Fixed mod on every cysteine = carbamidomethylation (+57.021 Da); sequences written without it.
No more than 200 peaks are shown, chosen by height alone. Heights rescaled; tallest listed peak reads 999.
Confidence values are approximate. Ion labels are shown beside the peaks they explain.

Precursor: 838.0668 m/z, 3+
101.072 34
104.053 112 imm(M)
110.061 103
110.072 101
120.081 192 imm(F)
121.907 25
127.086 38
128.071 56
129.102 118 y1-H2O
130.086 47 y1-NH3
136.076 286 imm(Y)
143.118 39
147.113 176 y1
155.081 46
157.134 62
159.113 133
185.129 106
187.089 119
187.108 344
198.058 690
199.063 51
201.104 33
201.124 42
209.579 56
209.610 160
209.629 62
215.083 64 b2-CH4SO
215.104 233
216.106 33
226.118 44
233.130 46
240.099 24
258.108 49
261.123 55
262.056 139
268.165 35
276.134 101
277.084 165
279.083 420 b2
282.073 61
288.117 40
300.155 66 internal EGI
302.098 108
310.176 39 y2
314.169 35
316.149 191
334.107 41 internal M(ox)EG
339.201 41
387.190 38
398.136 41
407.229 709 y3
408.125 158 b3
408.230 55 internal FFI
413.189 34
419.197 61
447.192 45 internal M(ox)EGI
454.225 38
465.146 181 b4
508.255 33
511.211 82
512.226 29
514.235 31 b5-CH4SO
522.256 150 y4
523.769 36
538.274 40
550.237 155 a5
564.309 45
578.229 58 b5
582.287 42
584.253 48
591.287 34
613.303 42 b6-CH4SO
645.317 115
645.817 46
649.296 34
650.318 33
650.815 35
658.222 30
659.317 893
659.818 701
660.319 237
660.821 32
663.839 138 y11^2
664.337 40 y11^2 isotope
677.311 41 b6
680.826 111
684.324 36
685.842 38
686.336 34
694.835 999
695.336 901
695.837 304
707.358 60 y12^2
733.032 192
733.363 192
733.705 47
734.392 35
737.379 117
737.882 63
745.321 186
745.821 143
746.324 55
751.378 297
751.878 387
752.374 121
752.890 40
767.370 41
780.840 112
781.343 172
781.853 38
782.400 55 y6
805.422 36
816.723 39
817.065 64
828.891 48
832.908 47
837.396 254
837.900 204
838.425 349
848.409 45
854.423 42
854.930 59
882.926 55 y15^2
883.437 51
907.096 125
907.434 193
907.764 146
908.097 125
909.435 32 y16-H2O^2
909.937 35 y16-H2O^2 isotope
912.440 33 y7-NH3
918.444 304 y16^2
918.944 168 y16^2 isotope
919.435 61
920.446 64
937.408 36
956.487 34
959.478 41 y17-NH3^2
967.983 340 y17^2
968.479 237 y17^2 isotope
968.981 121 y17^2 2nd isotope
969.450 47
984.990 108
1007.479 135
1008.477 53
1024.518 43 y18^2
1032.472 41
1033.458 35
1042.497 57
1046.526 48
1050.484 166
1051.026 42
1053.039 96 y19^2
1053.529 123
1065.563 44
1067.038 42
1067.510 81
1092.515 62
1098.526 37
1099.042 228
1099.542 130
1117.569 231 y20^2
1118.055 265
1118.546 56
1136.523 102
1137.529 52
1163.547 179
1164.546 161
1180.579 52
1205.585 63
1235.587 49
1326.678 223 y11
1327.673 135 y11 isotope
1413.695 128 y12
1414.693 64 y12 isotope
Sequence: MM(ox)EGIVATSYSPGDKFFIDPYK
Confidence in the match: highly likely, 85%
Could also be: M(ox)MEGIVATSYSPGDKFFIDPYK - less likely, 10%
Mods: oxidation on M2; Molecular formula: C115H170N24O35S2; Monoisotopic mass: 2511.1702 Da; Precursor error: +3.3 ppm; Matched intensity: 27%; Bond coverage: 13 of 21; Residues the ladder does not order: M1-M2, T8-Y10, P12-F16, F17-I18

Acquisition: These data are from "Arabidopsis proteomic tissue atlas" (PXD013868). Organism of origin: Arabidopsis thaliana. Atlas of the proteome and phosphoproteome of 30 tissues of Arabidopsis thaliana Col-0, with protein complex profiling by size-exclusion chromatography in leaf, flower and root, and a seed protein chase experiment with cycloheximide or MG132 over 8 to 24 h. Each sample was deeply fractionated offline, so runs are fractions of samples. Sample conditions: strain: Columbia-0; genotype: wild type. The proteins were cleaved with trypsin. Tandem mass spectra were obtained on Q Exactive HF by means of HCD fragmentation.